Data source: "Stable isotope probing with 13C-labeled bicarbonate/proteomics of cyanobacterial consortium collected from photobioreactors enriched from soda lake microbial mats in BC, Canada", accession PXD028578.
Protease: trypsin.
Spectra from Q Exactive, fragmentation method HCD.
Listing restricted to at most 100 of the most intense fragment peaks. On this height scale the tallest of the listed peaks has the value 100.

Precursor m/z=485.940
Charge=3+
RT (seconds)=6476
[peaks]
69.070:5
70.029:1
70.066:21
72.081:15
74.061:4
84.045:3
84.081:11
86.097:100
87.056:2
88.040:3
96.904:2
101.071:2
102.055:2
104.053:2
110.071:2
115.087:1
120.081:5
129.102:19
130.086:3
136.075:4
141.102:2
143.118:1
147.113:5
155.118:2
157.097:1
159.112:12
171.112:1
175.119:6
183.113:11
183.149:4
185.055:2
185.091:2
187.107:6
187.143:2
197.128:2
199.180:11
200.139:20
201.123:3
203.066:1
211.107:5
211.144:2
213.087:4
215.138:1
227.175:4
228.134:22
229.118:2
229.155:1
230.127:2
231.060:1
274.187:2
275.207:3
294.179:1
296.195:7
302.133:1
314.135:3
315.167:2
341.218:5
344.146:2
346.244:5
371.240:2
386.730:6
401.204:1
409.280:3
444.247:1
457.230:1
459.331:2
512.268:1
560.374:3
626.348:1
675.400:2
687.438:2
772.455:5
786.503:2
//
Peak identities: {"70.066": "P immonium", "74.061": "y1^2", "84.081": "K-NH3 immonium", "86.097": "L/I immonium", "87.056": "N immonium", "88.040": "D immonium", "129.102": "y1-H2O", "130.086": "y1-NH3", "147.113": "y1", "185.091": "int DP-CO", "187.143": "int TI-CO", "197.128": "int TI-H2O", "199.180": "int LL-CO", "200.139": "a2", "201.123": "int LD-CO", "203.066": "int DD-CO", "211.107": "b2-NH3", "213.087": "int DP", "215.138": "int TI", "227.175": "int LL", "228.134": "b2", "229.118": "int LD", "231.060": "int DD", "275.207": "y2", "314.135": "int PDT", "341.218": "b3", "344.146": "int LDD", "346.244": "y3", "386.730": "y7^2", "401.204": "int DTIA", "444.247": "y8^2", "457.230": "int LLDD", "459.331": "y4", "560.374": "y5", "626.348": "int PDTIAK", "675.400": "y6", "772.455": "y7"}
Best candidate: INLLDDPDTIAKK (confidence 0.99)
Modified residues: none
Elemental formula: C64H110N16O22
Theoretical neutral mass: 1454.7981 Da
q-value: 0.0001